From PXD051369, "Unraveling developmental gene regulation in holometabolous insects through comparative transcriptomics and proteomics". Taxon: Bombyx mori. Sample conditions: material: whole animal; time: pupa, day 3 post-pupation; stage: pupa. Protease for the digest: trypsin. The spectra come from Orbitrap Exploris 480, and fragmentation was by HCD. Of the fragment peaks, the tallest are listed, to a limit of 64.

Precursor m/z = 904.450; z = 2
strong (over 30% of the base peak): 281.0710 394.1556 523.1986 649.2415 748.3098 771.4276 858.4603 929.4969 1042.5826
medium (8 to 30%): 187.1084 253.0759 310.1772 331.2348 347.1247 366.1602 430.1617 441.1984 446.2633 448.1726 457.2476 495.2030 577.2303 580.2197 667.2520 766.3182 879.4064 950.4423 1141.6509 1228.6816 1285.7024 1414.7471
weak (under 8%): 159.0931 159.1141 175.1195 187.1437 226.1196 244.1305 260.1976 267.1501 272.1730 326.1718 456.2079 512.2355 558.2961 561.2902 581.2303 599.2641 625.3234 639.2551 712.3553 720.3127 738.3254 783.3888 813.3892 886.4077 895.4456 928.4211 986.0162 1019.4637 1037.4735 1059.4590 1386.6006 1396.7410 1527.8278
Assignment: C[+39.9949]HLEGSVLASPLDDALK, probability 0.75
Peak identities:
ion	m/z
SV-28 internal	159.1141
SV internal	187.1084
GSV-18 internal	226.1196
GSV internal	244.1305
a2	253.0759
y2	260.1976
b2	281.0710
PLD internal	326.1718
y3	331.2348
a3	366.1602
b3	394.1556
PLDD internal	441.1984
y4	446.2633
a4	495.2030
PLDDA internal	512.2355
b4	523.1986
y5	561.2902
b5	580.2197
PLDDAL internal	625.3234
a6	639.2551
b6-18	649.2415
b6	667.2520
a7	738.3254
b7-18	748.3098
b7	766.3182
y7	771.4276
y8	858.4603
b8	879.4064
parent-18^2	895.4456
y9	929.4969
b9	950.4423
b10-18	1019.4637
b10	1037.4735
y10	1042.5826
y11	1141.6509
y12	1228.6816
y13	1285.7024
y14-18	1396.7410
y14	1414.7471
y15	1527.8278